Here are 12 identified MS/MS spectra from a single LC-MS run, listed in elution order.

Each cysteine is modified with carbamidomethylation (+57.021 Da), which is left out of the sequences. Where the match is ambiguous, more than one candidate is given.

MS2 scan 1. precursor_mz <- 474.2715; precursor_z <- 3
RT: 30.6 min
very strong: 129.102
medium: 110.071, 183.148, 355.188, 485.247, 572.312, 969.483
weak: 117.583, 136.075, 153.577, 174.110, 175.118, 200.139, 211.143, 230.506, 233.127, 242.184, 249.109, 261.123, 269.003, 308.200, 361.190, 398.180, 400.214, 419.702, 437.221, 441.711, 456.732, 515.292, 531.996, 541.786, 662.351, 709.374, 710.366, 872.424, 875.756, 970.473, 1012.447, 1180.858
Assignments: Imm-H (110.071), y(7)(2+) (355.188), y(6) (572.312), y(9)(2+) (485.247), int(PL-CO) (183.148), y(9) (969.483), y(7) (709.374), y(5) (515.292), int(PL) (211.143), int(PY-CO) (233.127), y(1) (175.118), int(PYH) (398.180), y(8) (872.424), b(2) (242.184), y(10)(2+) (541.786), Imm-Y (136.075), int(PY) (261.123)
Hits:
1. LKPLPYHGPSVGR [99%]
Protein match: Antitoxin (NITMOv2_3282, A0A0K2GFD6) | Residues: 73-85

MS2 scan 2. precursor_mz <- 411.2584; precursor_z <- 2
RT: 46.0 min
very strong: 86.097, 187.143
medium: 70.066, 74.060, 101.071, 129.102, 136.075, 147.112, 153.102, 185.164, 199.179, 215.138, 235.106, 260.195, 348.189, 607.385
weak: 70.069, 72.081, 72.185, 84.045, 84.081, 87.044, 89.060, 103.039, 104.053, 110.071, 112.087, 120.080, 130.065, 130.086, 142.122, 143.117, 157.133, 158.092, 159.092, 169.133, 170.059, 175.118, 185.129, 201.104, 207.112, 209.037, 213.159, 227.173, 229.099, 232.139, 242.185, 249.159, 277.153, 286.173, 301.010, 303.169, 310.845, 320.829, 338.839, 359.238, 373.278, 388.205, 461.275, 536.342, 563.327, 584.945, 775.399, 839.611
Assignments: a(2) (187.143), Imm-L/I (86.097), int(AY) (235.106), int(LAY) (348.189), y(2) (260.195), a(1) (74.060), y(5) (607.385), y(1)-H2O (129.102), y(1) (147.112), b(2) (215.138), int(LL-CO) (199.179), Imm-Y (136.075), Imm-K-NH3 (84.081), y(1)-NH3 (130.086), y(4) (536.342), int(AY-CO) (207.112), y(3) (373.278), y(2)-H2O (242.185), int(YL) (277.153), int(YL-CO) (249.159), int(LA-CO) (157.133), int(LL) (227.173), int(LA) (185.129), int(LAYL) (461.275), b(3) (286.173)
Hits:
1. TLAYLLK [99%]
Protein match: Glyceraldehyde-3-phosphate dehydrogenase (gapA, A0A0K2G8Y1) | Residues: 40-46

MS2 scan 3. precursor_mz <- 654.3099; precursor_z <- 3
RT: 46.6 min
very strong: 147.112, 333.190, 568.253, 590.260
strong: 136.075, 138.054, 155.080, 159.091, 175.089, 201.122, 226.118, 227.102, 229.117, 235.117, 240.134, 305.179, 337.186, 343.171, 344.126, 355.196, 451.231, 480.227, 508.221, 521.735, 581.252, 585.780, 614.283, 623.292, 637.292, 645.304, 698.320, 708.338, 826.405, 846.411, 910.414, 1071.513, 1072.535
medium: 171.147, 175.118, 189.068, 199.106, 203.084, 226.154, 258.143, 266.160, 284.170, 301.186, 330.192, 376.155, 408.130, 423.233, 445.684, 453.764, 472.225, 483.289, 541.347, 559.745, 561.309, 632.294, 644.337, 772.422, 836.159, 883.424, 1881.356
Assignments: y(1) (147.112), y(2) (333.190), Imm-W (159.091), b(7) (826.405), int(PMD) (344.126), y(7) (910.414), y(7)-CH4SO (846.411), b(3) (355.196), b(3)-H2O (337.186), y(5) (708.338), b(2) (226.154), y(5)-CH4SO (644.337), b(4) (483.289), y(4) (561.309), int(M(+15.99)EV) (376.155), y(9)-NH3(2+) (559.745)
Hits:
1. KPEKPMDPQAMM(+15.99)EVWK [95%]
Protein match: DUF1579 domain-containing protein (NITMOv2_0449, A0A0K2G7H0) | Residues: 26-41

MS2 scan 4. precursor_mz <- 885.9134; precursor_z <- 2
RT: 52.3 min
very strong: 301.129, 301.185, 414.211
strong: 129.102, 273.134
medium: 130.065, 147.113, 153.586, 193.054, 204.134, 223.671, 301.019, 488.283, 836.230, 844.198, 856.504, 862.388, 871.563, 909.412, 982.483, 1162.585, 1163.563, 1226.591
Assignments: y(3) (301.185), b(3) (414.211), b(2) (301.129), a(2) (273.134), y(1)-H2O (129.102), y(11)-CH4SO (1162.585), y(2) (204.134), y(1) (147.113), y(11) (1226.591), y(9) (982.483)
Hits:
1. NWLMPM(+15.99)HQTDSLPGK [95%]

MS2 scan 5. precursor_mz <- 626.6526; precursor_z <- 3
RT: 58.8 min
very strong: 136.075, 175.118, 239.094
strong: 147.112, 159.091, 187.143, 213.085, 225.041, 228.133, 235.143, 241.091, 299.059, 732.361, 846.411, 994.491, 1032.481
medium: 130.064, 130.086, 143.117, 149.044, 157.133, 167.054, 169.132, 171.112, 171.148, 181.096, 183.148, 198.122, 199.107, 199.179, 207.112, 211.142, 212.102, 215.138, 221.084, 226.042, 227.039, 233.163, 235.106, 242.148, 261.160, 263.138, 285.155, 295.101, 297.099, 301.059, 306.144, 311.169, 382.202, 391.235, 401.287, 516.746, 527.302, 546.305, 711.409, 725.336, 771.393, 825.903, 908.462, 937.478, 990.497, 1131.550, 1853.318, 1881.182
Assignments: y(1) (175.118), y(8) (1032.481), y(7) (846.411), Imm-W (159.091), y(6) (732.361), b(2) (228.133), b(3)-H2O (311.169), y(8)(2+) (516.746), int(SFA) (306.144), y(9) (1131.550)
Hits:
1. VQTISFAVWNGENKER [90%]
Protein match: Putative Nitrite oxidoreductase, membrane subunit (NITMOv2_3617, A0A0K2GGP7) | Residues: 242-257

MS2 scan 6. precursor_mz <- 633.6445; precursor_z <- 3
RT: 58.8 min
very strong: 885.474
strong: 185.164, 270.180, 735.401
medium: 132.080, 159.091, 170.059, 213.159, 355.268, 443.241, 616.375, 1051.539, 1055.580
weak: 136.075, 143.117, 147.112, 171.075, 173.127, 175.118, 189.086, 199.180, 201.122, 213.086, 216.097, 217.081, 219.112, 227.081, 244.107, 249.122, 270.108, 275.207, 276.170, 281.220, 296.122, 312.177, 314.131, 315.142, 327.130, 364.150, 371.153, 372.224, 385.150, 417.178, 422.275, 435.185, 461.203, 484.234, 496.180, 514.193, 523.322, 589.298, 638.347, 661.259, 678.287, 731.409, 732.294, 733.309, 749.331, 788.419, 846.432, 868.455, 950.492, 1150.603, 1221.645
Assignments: y(6) (735.401), Imm-W (159.091), y(9) (1051.539), y(8) (950.492), y(4) (523.322), y(1) (147.112), b(2) (244.107), int(PDT) (314.131), y(2) (275.207), y(7)-NH3 (846.432), int(PDTFK) (589.298), int(GAS) (216.097), int(SEF) (364.150), y(10) (1150.603), int(PDTF) (461.203), y(3) (422.275), b(7) (749.331), b(3) (315.142), b(6) (678.287), y(5) (638.347), y(11) (1221.645), int(PDT-H2O) (296.122), int(ASEF) (435.185)
Hits:
1. WGASEFAVTSQPDTFKK [99%]
Protein match: Alcohol dehydrogenase, NADP-dependent (adhC, A0A0K2GIJ3) | Residues: 217-233
Further peaks fit a co-eluting peptide: IVGLPGDTIQVR, charge 2, m/z 634.37; its peaks: y(1) (175.118), b(2) (213.159), b(3) (270.180), y(5) (616.375), y(7) (788.419), y(8) (885.474), y(10) (1055.580)

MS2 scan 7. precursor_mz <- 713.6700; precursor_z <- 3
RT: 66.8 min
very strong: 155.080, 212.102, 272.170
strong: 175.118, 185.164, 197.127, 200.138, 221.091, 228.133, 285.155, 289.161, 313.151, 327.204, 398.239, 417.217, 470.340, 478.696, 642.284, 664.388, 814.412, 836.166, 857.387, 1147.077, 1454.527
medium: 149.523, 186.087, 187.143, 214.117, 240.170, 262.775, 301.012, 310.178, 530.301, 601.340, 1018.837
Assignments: int(GPG) (212.102), y(1) (175.118), y(15)(2+) (857.387), y(4) (417.217), a(4) (285.155), y(3) (289.161), a(3) (228.133), b(4) (313.151), y(6) (601.340), y(5) (530.301)
Hits:
1. TGPGIPNEQDMFNHAIQGGR [90%]
Protein match: cellulase (NITMOv2_1003, A0A0K2G933) | Residues: 626-645

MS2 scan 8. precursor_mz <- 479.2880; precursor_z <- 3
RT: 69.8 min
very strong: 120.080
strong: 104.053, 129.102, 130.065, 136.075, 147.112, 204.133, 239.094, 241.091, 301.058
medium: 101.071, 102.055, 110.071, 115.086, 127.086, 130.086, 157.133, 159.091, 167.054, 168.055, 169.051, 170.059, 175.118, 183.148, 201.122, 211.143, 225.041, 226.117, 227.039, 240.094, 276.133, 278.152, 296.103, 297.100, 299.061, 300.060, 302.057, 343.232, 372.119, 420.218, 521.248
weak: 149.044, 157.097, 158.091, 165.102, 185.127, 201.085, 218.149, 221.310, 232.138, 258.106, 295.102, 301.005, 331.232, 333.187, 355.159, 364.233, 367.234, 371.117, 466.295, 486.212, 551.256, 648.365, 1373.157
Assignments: a(2) (129.102), y(1) (147.112), y(1)-NH3 (130.086), Imm-E (102.055), Imm-Q (101.071), y(2)-NH3 (201.122), y(2) (218.149), b(2) (157.097), b(5) (466.295), y(3) (331.232)
Hits:
1. VGVPLPQETLALAK [90%]
Protein match: 3-isopropylmalate dehydrogenase (leuB, A0A0K2G8M7) | Residues: 51-64

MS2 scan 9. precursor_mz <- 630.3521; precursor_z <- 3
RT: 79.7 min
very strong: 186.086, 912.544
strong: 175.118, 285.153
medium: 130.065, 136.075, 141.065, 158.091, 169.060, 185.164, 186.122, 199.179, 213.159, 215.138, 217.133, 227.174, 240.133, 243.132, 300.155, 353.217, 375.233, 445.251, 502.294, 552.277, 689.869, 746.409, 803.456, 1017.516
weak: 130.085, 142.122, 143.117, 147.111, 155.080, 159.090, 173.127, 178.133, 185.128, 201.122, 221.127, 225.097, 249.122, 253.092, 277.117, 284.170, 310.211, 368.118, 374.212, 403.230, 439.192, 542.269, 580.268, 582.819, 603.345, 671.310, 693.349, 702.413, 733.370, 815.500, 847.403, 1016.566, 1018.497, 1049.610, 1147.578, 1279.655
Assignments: b(2) (186.086), y(8) (912.544), y(1) (175.118), b(3) (285.153), y(3) (375.233), b(2)-NH3 (169.060), int(VL-CO) (185.164), int(VL) (213.159), a(2) (158.091), int(LL) (227.174), y(12)(2+) (689.869), y(13)(2+) (746.409), int(LL-CO) (199.179), y(5) (603.345), int(SL-CO) (173.127), y(11) (1279.655), y(9) (1049.610), int(DH-CO) (225.097), int(PLV) (310.211), int(SL) (201.122), y(7) (815.500), int(DH) (253.092), int(DDH) (368.118), y(6) (702.413), y(10)(2+) (582.819)
Hits:
1. ANVLLVDDHPLVLDSLR [99%]
Protein match: Response regulator, LuxR family (NITMOv2_2539, A0A0K2GED7) | Residues: 4-20

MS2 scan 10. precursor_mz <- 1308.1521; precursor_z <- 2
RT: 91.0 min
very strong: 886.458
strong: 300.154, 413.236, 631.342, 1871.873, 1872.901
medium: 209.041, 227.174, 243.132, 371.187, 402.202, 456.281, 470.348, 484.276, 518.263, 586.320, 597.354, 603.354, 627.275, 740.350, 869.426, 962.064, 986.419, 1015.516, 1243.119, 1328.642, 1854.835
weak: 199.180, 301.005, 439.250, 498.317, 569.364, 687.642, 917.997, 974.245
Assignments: y(8) (886.458), y(17) (1871.873), b(3) (300.154), y(5) (631.342), b(4) (413.236), y(12) (1328.642), y(17)-NH3 (1854.835), y(8)-NH3 (869.426), b(6) (597.354), int(LE) (243.132), int(QEI) (371.187), int(IL) (227.174), y(9) (1015.516), a(6) (569.364), int(IL-CO) (199.180)
Hits:
1. GLEILAFPANNFGQQEPGTNQEIK [90%]
Protein match: Glutathione peroxidase (gpo, A0A0K2GAD2) | Residues: 91-114

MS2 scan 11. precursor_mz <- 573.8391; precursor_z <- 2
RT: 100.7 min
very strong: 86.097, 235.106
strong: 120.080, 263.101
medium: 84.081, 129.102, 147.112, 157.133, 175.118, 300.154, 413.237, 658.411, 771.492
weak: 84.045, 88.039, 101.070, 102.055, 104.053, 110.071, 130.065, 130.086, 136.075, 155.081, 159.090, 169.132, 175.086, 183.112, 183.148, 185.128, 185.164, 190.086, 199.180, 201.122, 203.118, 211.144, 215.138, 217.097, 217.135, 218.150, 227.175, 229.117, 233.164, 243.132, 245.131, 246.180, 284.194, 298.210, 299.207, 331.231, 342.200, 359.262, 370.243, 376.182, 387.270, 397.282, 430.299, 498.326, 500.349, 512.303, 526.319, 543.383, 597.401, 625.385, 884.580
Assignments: Imm-L/I (86.097), a(2) (235.106), b(2) (263.101), Imm-F (120.080), int(LDLA) (413.237), y(7) (771.492), int(DLA) (300.154), Imm-K-NH3 (84.081), y(1)-H2O (129.102), int(LA-CO) (157.133), y(6) (658.411), y(1) (147.112), int(LLD) (342.200), int(LL-CO) (199.180), y(2) (246.180), y(8) (884.580), y(3) (359.262), int(LD) (229.117), y(5) (543.383), int(LD-CO) (201.122), int(LA) (185.128), y(1)-NH3 (130.086), int(LAL) (298.210), b(3) (376.182), y(4) (430.299), int(LL) (227.175), a(1) (88.039), int(ALV) (284.194)
Hits:
1. DFLLDLALVK [99%]
Protein match: Trypsin-like serine peptidase, S1C (NITMOv2_0373, A0A0K2G7G1) | Residues: 100-109

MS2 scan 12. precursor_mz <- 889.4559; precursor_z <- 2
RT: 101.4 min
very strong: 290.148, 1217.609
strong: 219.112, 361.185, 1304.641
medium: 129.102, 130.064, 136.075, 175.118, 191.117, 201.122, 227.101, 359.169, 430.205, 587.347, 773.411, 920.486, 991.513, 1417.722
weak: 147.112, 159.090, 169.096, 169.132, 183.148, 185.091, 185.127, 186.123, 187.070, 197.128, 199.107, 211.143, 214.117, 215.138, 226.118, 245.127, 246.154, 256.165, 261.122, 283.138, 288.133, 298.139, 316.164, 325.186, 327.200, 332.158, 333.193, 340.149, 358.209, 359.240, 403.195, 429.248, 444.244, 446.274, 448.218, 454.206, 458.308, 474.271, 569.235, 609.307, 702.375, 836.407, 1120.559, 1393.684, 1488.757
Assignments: y(11) (1217.609), b(3) (290.148), y(12) (1304.641), b(2) (219.112), b(4) (361.185), y(5) (587.347), y(1) (175.118), y(9) (991.513), a(2) (191.117), y(13) (1417.722), y(7) (773.411), int(LS) (201.122), int(PE) (227.101), y(8) (920.486), int(AAL) (256.165), a(4) (333.193), y(10) (1120.559), int(SP) (185.091), int(PEA) (298.139), y(4) (458.308), y(11)(2+) (609.307), int(AL) (185.127), int(PE-CO) (199.107), y(6) (702.375), b(5) (474.271), int(AD) (187.070), a(5) (446.274), y(2) (246.154), y(14) (1488.757), y(3) (359.240)
Hits:
1. AFAALSPEAFADEVLAR [99%]
Protein match: Riboflavin biosynthesis protein (ribF, A0A0K2GC60) | Residues: 96-112

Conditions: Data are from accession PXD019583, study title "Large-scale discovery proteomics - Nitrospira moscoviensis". Species sampled: Nitrospira moscoviensis. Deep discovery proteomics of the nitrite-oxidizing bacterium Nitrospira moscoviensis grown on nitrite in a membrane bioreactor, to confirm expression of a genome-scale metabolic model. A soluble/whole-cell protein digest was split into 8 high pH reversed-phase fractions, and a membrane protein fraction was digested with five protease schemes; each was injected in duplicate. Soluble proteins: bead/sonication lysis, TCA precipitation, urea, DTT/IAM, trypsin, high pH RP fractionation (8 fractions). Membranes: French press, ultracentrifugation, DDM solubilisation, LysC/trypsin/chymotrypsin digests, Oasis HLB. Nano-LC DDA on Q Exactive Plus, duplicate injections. Protease: trypsin.